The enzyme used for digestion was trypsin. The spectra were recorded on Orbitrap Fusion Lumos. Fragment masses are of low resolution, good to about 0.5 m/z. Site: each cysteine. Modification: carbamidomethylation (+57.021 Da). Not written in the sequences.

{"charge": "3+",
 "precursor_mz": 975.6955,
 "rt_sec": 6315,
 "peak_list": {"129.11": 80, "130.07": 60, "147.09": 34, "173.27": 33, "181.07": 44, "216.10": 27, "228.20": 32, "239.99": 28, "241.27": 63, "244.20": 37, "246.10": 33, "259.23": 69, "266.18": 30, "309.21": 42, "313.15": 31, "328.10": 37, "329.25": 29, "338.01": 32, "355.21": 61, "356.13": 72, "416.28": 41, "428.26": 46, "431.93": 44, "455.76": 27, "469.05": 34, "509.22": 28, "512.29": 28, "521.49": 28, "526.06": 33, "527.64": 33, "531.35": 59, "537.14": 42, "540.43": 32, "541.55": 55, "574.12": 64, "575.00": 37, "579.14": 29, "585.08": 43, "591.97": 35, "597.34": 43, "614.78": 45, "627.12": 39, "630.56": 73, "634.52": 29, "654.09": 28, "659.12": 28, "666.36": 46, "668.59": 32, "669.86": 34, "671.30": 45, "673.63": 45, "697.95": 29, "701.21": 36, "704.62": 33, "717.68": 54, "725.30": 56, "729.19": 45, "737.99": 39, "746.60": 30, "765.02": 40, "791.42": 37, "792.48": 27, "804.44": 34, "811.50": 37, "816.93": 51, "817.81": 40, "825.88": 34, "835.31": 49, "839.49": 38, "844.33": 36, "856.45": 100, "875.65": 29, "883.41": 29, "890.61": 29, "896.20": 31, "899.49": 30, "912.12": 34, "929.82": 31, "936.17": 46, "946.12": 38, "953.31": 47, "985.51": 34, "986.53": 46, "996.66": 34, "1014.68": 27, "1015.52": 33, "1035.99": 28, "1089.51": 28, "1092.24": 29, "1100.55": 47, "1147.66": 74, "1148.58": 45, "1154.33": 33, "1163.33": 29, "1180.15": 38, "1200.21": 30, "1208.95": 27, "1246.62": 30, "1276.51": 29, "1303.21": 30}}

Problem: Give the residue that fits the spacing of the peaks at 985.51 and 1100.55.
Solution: Taking the difference yields 115.04, in agreement with aspartate (D), residue mass 115.03.

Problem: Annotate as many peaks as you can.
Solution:
ion	m/z
y1	147.09
y4	531.35
y4++	266.18
y7	856.45
y8	985.51
y9	1100.55
b2	259.23
y1-H2O	129.11
b16-H3PO4++	986.53
b21-H3PO4++	1276.51
y5 or b11-H3PO4++	630.56

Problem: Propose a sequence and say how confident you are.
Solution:
  EENAEEDDES(ph)EWS(ph)DDEPEVVREK, probability 99%

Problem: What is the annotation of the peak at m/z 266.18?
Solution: The peak at m/z 266.18 is assigned to y4++, which represents the last 4 residues (VREK), charge 2+.

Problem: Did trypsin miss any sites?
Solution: 1, after R21.

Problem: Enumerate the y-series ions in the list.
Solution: y1, y4, y7, y8 and y9.